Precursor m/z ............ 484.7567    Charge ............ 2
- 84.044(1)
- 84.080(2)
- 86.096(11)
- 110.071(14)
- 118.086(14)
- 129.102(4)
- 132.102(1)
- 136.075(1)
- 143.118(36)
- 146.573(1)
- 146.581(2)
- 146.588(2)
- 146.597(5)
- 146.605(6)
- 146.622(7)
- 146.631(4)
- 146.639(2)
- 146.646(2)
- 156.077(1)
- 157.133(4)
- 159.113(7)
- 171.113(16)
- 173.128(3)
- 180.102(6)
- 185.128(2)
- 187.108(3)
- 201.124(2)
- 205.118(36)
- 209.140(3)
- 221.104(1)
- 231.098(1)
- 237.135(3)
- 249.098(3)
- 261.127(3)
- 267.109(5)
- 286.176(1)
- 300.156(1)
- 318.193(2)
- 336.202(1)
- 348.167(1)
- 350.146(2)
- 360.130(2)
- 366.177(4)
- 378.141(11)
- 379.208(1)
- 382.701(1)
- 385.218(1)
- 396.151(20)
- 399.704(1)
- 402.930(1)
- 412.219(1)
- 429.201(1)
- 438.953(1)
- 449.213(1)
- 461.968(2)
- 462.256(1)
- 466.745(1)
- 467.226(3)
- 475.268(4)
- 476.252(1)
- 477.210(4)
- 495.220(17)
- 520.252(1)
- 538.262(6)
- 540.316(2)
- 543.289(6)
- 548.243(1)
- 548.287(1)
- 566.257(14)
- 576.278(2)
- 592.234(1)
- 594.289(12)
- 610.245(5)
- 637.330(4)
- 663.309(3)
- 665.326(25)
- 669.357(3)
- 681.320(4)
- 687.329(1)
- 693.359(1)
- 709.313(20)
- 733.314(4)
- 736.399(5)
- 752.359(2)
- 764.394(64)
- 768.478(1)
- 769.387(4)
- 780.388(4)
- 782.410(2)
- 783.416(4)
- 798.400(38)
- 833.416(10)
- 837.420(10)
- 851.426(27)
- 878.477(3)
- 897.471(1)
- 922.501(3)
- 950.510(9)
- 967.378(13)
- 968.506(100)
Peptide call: AVEEHVVSV - confident
Chemical formula: C42H69N11O15
Calculated mass: 967.4975 Da
Error: +1.4 ppm
Share of listed intensity explained: 69%
Protein match: Telomerase protein component 1 (TEP1, Q99973)
Species: Homo sapiens
Stretches of unproven order: none
Peak identities:
ion	m/z
y1	118.086
y2	205.118
y5	540.316
y6	669.357
y7	798.400
y7++	399.704
y8	897.471
b2	171.113
b3	300.156
b4	429.201
b5	566.257
b6	665.326
b7	764.394
b7++	382.701
b8	851.426
y2-H2O	187.108
y3-H2O	286.176
y7-H2O	780.388
b5-H2O	548.243
b8-H2O	833.416
a2	143.118
a5	538.262
a6	637.330
a7	736.399
precursor	968.506
int. HV-CO	209.140
int. HV	237.135
int. EH-H2O	249.098
int. EH	267.109
int. HVV	336.202
int. EHV-H2O	348.167
int. EHV	366.177
int. EEH-H2O	378.141
int. EEH	396.151
int. VEEH	495.220
imm. E-H2O	84.044
imm. H	110.071

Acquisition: Taxon: Homo sapiens. Sample details: run type: fraction series; strain: SK-N-MC expressing HLA-A*02:01; material: cells; health: Ewing sarcoma; treatment: untreated; extract: HLA class I peptides (bb7.2 immunoprecipitation); fraction: 4. The analysis was done without digesting the sample with a protease. MS used: Orbitrap Fusion.